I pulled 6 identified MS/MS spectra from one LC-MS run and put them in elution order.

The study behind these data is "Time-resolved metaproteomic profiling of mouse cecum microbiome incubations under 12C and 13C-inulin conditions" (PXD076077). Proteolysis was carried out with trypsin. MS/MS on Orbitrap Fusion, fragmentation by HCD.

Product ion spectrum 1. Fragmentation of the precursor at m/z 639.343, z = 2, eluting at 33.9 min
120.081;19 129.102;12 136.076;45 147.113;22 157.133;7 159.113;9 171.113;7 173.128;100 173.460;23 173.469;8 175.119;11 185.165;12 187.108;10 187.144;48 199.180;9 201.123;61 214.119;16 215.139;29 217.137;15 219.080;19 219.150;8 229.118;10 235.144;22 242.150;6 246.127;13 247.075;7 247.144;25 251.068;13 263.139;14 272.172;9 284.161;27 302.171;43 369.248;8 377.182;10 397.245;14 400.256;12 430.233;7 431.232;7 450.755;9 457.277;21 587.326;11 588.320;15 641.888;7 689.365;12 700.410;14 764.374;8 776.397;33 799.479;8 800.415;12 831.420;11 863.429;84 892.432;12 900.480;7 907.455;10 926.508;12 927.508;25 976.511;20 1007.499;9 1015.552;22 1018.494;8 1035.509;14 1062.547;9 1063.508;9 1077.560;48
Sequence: SITLSSTMGPGVK (0.99)
Mods: none
Monoisotopic mass: 1276.6697 Da
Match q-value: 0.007
Peaks accounted for: 129.102 = y1-H2O | 147.113 = y1 | 173.128 = a2 | 187.144 = int IT-CO | 201.123 = b2 | 215.139 = int IT | 284.161 = b3-H2O | 302.171 = b3 | 397.245 = b4-H2O | 400.256 = y4 | 457.277 = y5 | 588.320 = y6 | 689.365 = y7 | 776.397 = y8 | 863.429 = y9 | 976.511 = y10 | 1077.560 = y11

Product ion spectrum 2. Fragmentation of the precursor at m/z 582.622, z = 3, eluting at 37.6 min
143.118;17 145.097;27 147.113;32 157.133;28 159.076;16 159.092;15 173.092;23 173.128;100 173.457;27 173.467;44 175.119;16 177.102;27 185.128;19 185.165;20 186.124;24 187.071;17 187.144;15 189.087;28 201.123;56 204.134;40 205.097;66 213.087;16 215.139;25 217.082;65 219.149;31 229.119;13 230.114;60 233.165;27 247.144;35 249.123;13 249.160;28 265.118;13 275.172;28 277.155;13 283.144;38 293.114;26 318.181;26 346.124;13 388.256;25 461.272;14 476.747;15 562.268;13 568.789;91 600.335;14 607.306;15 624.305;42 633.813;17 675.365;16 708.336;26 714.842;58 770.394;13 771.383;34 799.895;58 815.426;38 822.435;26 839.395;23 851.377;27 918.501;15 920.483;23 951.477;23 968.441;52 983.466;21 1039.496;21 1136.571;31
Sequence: FGLYEPSHGSAPDIAGK (0.99)
Mods: none
Monoisotopic mass: 1744.8420 Da
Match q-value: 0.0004
Peaks accounted for: 147.113 = y1 | 177.102 = a2 | 186.124 = y2-H2O | 204.134 = y2 | 205.097 = b2 | 275.172 = y3 | 318.181 = b3 | 388.256 = y4 | 476.747 = y10++ | 568.789 = y12++ | 600.335 = y6 | 624.305 = y13-H2O++ | 714.842 = y14++ | 771.383 = y15++ | 799.895 = y16++ | 815.426 = y9 | 1136.571 = y12

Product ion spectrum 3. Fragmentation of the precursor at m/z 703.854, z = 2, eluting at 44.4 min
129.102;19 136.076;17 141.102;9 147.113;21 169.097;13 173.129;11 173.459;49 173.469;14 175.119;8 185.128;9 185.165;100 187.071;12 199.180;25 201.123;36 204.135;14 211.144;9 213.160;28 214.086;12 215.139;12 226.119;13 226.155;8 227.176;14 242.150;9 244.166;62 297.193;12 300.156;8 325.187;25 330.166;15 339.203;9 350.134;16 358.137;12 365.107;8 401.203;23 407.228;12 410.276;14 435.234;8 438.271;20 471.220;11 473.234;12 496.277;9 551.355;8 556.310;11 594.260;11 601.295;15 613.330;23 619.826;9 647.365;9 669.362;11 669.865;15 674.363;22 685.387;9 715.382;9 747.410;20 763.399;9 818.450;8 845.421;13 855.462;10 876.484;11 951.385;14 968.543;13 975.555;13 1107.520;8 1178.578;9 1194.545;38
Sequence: VISDFMIQGGDPK (0.95)
Mods: none
Monoisotopic mass: 1405.6912 Da
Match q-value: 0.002
Peaks accounted for: 129.102 = y1-H2O | 147.113 = y1 | 185.165 = a2 | 213.160 = b2 | 226.155 = y2-H2O | 244.166 = y2 | 350.134 = int SDF | 358.137 = int QGGD | 473.234 = y5 | 601.295 = y6 | 845.421 = y8 | 1107.520 = y10 | 1194.545 = y11
Further peaks fit a co-eluting peptide: IPAGVLLEGPPGTGK (2+, m/z 703.41): 204.135 = y2 | 211.144 = b2 | 339.203 = b4 | 438.271 = b5 | 551.355 = b6 | 556.310 = y6 | 613.330 = y7 | 855.462 = y9 | 968.543 = y10

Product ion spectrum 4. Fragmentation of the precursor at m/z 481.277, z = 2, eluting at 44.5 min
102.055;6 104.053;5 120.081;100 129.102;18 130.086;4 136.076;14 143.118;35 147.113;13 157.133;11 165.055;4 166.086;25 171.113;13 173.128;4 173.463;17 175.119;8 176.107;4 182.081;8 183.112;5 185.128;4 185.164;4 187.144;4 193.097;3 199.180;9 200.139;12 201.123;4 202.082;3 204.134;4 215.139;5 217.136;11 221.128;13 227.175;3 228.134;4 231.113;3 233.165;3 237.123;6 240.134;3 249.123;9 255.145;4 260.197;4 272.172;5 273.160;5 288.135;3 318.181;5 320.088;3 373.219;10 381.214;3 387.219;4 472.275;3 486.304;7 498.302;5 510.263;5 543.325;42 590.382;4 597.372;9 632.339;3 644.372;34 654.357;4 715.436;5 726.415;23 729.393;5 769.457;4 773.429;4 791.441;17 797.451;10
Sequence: GLFTGLTPR (0.98)
Mods: none
Monoisotopic mass: 960.5393 Da
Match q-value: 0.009
Peaks accounted for: 120.081 = F immonium | 143.118 = a2 | 171.113 = b2 | 175.119 = y1 | 187.144 = int LT-CO | 215.139 = int LT | 221.128 = int FT-CO | 231.113 = int FT-H2O | 249.123 = int FT | 255.145 = y2-NH3 | 272.172 = y2 | 318.181 = b3 | 373.219 = y3 | 387.219 = y7-H2O++ | 472.275 = precursor-H2O++ | 486.304 = y4 | 543.325 = y5 | 644.372 = y6 | 773.429 = y7-H2O | 791.441 = y7

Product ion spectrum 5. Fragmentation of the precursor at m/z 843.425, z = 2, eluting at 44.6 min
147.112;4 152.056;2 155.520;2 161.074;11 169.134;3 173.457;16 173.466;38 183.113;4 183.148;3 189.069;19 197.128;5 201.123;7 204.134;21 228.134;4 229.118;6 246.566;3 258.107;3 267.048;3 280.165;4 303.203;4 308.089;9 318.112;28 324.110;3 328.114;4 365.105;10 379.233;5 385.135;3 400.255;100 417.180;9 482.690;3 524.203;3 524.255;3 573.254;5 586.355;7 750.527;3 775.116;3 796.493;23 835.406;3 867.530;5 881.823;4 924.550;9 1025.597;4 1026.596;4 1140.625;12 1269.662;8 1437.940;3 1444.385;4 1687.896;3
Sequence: GMEVEDTGAPISVPVGK (0.99)
Mods: none
Monoisotopic mass: 1684.8342 Da
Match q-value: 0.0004
Peaks accounted for: 147.112 = y1 | 161.074 = a2 | 169.134 = int VP-CO | 183.113 = int IS-H2O | 189.069 = b2 | 197.128 = int VP | 201.123 = int IS | 204.134 = y2 | 229.118 = int EV | 303.203 = y3 | 318.112 = b3 | 400.255 = y4 | 417.180 = b4 | 586.355 = y6 | 796.493 = y8 | 867.530 = y9 | 924.550 = y10 | 1025.597 = y11 | 1026.596 = y11 isotope | 1140.625 = y12 | 1269.662 = y13

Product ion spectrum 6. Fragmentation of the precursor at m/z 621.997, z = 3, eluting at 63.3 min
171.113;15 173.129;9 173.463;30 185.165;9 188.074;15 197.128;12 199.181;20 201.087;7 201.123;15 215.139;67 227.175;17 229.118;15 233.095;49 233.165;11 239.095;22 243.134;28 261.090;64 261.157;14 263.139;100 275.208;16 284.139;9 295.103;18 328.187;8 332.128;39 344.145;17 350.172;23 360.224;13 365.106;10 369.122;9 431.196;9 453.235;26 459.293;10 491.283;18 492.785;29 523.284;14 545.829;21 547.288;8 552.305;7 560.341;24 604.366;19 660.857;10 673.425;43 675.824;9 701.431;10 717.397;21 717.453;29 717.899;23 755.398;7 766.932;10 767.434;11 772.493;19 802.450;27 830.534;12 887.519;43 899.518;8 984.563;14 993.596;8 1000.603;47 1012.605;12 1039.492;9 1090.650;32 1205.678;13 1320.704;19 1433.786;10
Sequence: MEAVLDDPYILITDKK (0.99)
Mods: none
Monoisotopic mass: 1862.9700 Da
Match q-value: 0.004
Peaks accounted for: 233.095 = a2 | 261.090 = b2 | 275.208 = y2 | 328.187 = int VLD | 332.128 = b3 | 344.145 = int LDD | 431.196 = b4 | 491.283 = y4 | 545.829 = y9++ | 604.366 = y5 | 660.857 = y11++ | 717.397 = y12++ | 717.453 = y6 | 717.899 = y12++ isotope | 766.932 = y13++ | 767.434 = y13++ isotope | 802.450 = y14++ | 830.534 = y7 | 993.596 = y8 | 1090.650 = y9 | 1205.678 = y10 | 1320.704 = y11 | 1433.786 = y12